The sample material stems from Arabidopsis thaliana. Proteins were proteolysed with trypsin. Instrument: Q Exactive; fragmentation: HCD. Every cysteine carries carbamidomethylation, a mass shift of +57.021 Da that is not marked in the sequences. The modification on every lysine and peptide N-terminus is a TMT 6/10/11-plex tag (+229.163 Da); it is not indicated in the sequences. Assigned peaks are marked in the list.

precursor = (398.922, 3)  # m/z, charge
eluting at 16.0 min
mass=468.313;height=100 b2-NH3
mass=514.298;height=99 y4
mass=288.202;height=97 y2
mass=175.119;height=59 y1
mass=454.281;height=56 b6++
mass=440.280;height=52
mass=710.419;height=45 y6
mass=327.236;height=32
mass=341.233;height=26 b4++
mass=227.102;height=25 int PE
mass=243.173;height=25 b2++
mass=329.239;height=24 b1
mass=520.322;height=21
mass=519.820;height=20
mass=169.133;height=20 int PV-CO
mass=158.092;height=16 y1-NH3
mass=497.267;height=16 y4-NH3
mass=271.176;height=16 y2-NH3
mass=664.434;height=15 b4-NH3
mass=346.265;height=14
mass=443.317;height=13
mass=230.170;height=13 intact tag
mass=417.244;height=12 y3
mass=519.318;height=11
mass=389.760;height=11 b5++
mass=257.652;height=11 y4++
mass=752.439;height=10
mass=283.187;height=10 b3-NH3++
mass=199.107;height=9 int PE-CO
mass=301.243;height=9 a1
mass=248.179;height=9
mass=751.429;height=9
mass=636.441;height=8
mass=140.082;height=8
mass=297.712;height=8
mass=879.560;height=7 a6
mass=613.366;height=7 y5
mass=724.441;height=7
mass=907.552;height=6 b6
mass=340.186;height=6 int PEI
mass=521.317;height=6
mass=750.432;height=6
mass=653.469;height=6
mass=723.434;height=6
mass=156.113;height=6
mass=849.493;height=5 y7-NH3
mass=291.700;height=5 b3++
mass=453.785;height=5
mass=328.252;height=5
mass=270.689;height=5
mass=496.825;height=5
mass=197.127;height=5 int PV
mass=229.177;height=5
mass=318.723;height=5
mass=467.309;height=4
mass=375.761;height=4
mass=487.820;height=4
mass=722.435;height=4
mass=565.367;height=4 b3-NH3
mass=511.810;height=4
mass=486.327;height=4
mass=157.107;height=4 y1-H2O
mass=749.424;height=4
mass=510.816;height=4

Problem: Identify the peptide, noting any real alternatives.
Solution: VRPVPEIR (0.99)

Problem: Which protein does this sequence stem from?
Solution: Large ribosomal subunit protein bL19cz (At4g17560, Q8W463), residues 129 to 136; the same sequence is also encoded elsewhere (other genes: 1).

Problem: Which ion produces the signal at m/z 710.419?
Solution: The identity of the m/z 710.419 peak is y6: the last 6 residues (PVPEIR), charge 1+.